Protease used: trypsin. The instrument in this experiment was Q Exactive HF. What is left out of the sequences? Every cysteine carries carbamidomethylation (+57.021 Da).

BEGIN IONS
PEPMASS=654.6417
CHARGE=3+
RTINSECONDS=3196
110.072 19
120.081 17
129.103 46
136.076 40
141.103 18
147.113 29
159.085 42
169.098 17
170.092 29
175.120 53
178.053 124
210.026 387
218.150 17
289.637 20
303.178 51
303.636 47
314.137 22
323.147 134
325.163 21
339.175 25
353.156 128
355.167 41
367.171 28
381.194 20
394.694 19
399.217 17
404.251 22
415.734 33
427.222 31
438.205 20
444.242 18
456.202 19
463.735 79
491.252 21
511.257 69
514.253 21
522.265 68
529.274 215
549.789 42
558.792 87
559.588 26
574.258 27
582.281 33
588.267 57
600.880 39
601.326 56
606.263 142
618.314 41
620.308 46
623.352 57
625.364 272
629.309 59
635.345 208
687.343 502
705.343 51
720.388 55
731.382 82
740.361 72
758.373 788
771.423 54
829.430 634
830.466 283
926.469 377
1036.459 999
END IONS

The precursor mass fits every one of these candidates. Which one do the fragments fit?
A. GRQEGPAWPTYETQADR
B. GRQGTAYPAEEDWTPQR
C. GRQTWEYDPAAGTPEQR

C, that is, GRQTWEYDPAAGTPEQR.

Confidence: 0.99
Ion assignments: 136.076 immonium Y; 141.103 internal-PA-CO; 169.098 internal-PA; 175.120 y1+; 303.178 y2+; 325.163 b3-NH3+; 463.735 y9++; 511.257 y4-H2O+; 529.274 y4+; 601.326 a5+; 629.309 b5+; 687.343 y6+; 740.361 b6-H2O+; 758.373 b6+; 829.430 y8+; 926.469 y9+; 1036.459 b8+